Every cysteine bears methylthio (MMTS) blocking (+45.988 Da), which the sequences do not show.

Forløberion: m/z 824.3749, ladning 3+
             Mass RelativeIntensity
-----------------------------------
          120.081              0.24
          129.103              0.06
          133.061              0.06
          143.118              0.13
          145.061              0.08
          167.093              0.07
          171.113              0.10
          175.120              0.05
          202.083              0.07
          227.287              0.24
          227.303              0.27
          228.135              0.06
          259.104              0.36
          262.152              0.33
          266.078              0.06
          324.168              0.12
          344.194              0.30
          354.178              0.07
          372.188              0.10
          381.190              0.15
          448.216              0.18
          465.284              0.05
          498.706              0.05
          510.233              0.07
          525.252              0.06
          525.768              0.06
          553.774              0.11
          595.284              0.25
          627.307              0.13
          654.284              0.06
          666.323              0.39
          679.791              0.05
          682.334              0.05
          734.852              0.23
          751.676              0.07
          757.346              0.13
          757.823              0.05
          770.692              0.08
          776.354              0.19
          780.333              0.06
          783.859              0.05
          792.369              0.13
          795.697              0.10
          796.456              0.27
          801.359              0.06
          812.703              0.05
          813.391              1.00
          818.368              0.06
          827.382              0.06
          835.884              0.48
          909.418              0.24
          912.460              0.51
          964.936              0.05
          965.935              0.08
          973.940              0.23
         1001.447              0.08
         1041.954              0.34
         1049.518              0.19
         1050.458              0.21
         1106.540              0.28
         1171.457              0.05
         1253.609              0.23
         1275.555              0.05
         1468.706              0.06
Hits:
1. SGGGIH[Oxidation]EFSDSQFGHVFAFGESR	90%
Calculated monoisotopic mass: 2470.0938 Da | Precursor mass error: +3.7 ppm | Intensity explained: 80% | Observed mass: 2470.103 Da | Residues whose order the peaks leave open: S1-G2, S11-Q12, G20-E21
Assigned peaks:
m/z 175.120: y1
m/z 262.152: y2
m/z 448.216: y4
m/z 595.284: y5
m/z 666.323: y6
m/z 813.391: y7
m/z 912.460: y8
m/z 1049.518: y9
m/z 1106.540: y10
m/z 553.774: y10²⁺
m/z 1253.609: y11
m/z 627.307: y11²⁺
m/z 1468.706: y13
m/z 734.852: y13²⁺
m/z 792.369: y14²⁺
m/z 835.884: y15²⁺
m/z 909.418: y16²⁺
m/z 973.940: y17²⁺
m/z 1050.458: y18²⁺
m/z 757.346: y20³⁺
m/z 776.354: y21³⁺
m/z 145.061: b2
m/z 202.083: b3
m/z 259.104: b4
m/z 372.188: b5
m/z 654.284: b7
m/z 801.359: b8
m/z 780.333: b15²⁺
m/z 682.334: y12-H2O²⁺
m/z 783.859: y14-NH3²⁺
m/z 964.936: y17-H2O²⁺
m/z 1041.954: y18-NH3²⁺
m/z 354.178: b5-H2O
m/z 344.194: a5
m/z 818.368: precursor-H2O³⁺
m/z 143.118: int. GI-CO
m/z 171.113: int. GI
m/z 228.135: int. GGI
m/z 324.168: int. GIH[Oxidation]
m/z 381.190: int. GGIH[Oxidation]
m/z 120.081: imm(F)

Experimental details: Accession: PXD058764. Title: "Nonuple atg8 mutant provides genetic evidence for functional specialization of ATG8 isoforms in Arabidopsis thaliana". This sample is of Arabidopsis thaliana origin. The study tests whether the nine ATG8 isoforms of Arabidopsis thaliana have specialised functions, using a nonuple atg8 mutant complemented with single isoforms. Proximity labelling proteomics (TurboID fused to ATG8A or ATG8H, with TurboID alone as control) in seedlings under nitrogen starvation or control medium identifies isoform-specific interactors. The proteins were cleaved with trypsin. Instrument = Orbitrap Exploris 480; fragmentation = HCD.